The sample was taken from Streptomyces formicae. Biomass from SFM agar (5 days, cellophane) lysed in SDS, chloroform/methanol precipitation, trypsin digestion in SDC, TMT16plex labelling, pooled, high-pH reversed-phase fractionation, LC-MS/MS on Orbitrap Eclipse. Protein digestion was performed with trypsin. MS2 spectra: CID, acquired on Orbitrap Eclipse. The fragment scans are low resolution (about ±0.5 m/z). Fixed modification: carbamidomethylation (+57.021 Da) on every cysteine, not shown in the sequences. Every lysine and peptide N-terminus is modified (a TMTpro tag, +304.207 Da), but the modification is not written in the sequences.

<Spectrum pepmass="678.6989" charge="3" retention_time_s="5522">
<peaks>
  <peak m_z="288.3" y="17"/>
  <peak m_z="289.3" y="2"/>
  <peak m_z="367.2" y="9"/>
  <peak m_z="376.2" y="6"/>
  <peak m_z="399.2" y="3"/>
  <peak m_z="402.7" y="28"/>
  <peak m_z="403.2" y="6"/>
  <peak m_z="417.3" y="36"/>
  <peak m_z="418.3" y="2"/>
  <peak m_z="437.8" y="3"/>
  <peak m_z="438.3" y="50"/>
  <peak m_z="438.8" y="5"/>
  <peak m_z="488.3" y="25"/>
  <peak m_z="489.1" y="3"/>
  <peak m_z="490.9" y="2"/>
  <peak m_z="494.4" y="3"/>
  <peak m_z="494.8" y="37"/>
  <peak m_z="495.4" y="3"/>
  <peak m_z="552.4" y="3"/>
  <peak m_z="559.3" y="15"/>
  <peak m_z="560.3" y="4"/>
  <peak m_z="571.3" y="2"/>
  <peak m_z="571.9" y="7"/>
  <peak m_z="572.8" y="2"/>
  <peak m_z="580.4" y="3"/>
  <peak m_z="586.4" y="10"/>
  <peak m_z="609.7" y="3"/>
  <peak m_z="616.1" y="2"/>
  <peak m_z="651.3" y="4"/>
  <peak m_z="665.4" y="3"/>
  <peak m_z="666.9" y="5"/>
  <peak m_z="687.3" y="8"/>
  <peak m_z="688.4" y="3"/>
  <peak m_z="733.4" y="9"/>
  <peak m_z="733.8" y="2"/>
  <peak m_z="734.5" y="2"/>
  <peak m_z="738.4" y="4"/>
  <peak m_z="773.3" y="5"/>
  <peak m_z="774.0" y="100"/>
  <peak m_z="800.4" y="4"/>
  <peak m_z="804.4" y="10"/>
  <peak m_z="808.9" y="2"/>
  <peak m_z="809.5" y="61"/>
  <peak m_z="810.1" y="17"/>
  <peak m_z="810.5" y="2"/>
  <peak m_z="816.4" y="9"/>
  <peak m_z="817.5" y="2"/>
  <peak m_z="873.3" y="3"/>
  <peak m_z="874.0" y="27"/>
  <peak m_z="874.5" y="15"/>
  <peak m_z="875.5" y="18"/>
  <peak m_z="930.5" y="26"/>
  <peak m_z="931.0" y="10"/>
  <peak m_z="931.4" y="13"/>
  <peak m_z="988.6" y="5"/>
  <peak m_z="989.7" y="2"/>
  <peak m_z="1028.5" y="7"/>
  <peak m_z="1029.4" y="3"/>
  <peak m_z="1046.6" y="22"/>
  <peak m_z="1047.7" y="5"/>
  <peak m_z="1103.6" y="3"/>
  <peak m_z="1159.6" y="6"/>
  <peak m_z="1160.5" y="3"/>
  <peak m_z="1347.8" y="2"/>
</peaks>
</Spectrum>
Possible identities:
  APLFAALDDEQAAELR [secure]
Elemental formula: C84[13C]7H145N21[15N]2O29; Precursor mass error: -0.3 ppm; Explained intensity: 82%; Backbone bonds with an ion: 14 of 15; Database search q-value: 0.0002; Order taken from the database: P2-L3
Marked peaks: 288.3 [y2] | 367.2 [b4^2] | 376.2 [b1] | 399.2 [y3-H2O] | 402.7 [b5^2] | 417.3 [y3] | 418.3 [y3 isotope] | 438.3 [b6^2] | 488.3 [y4] | 489.1 [y4 isotope] | 494.8 [b7^2] | 552.4 [b8^2] | 559.3 [y5] | 560.3 [y5 isotope] | 580.4 [y10^2] | 586.4 [b3] | 609.7 [b9^2] | 651.3 [y12^2] | 665.4 [b10-H2O^2] | 687.3 [y6] | 688.4 [y6 isotope] | 733.4 [b4] | 738.4 [b11^2] | 774.0 [b12^2] | 800.4 [b13-H2O^2] | 804.4 [b5] | 809.5 [b13^2] | 816.4 [y7] | 817.5 [y7 isotope] | 874.0 [b14^2] | 875.5 [b6] | 930.5 [b15^2] | 988.6 [b7] | 989.7 [b7 isotope] | 1046.6 [y9] | 1047.7 [y9 isotope] | 1103.6 [b8] | 1159.6 [y10] | 1160.5 [y10 isotope] | 1347.8 [b10]